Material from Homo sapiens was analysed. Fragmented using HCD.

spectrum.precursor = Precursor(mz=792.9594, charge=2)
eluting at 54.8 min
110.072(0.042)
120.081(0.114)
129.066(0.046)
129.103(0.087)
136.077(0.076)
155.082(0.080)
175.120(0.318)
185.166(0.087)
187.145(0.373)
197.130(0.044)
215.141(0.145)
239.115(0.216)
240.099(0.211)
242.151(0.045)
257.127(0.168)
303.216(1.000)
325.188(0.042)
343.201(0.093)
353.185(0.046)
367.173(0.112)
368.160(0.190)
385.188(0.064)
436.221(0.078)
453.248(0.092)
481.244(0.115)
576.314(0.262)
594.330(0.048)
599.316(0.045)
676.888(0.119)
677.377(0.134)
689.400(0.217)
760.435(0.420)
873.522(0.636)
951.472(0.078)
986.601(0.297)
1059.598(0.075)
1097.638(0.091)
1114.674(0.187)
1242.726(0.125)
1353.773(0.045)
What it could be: {"TIQQQILALSADKR": "99%"}
Mass error: +3.0 ppm
Protein: Synapse-associated protein 1 (SYAP1, Q96A49)
Organism: Homo sapiens
Precursor neutral mass: 1583.904 Da
Fragment annotation: y1 = 175.120, a2 = 187.145, b2-H2O = 197.130, b2 = 215.141, int. IQ = 242.151, int. QQ = 257.127, y2 = 303.216, b3-H2O = 325.188, b3 = 343.201, int. QQQ = 385.188, b4-H2O = 453.248, y5 = 576.314, b5 = 599.316, y12-H2O++ = 676.888, y12-NH3++ = 677.377, y6 = 689.400, y7 = 760.435, y8 = 873.522, y9 = 986.601, y10-NH3 = 1097.638, y10 = 1114.674, y11 = 1242.726